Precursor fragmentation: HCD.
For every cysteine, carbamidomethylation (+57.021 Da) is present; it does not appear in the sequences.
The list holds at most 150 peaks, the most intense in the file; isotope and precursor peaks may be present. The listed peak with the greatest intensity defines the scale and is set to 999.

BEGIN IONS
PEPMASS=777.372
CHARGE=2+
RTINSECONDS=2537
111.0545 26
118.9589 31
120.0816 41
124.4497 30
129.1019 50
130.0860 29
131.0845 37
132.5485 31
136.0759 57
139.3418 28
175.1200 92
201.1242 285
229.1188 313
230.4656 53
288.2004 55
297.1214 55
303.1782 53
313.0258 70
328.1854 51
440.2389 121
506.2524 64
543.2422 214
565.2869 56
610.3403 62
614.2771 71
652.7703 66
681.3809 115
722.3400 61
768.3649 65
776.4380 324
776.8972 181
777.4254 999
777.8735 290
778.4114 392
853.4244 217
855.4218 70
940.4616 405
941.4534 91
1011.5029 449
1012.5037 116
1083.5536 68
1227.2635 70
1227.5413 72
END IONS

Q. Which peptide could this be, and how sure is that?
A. {"DLENAASGDAAVHQR": 0.99}

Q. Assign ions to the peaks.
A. 175.1200: y1+, 303.1782: y2+, 440.2389: y3+, 610.3403: y5+, 681.3809: y6+, 853.4244: y8+, 940.4616: y9+, 1011.5029: y10+, 506.2524: y10++, 229.1188: b2+, 543.2422: b5+, 614.2771: b6+, 201.1242: a2+, 768.3649: prec-H2O++, 1012.5037: y10+ M+1

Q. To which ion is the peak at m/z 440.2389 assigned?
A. m/z 440.2389 is labelled y3+, which refers to the last 3 residues (HQR), charge 1+.

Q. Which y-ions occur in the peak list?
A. y1, y2, y3, y5, y6, y8, y9 and y10.

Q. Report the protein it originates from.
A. Regulation of nuclear pre-mRNA domain-containing protein 1A (RPRD1A, Q96P16), residues 172 to 186.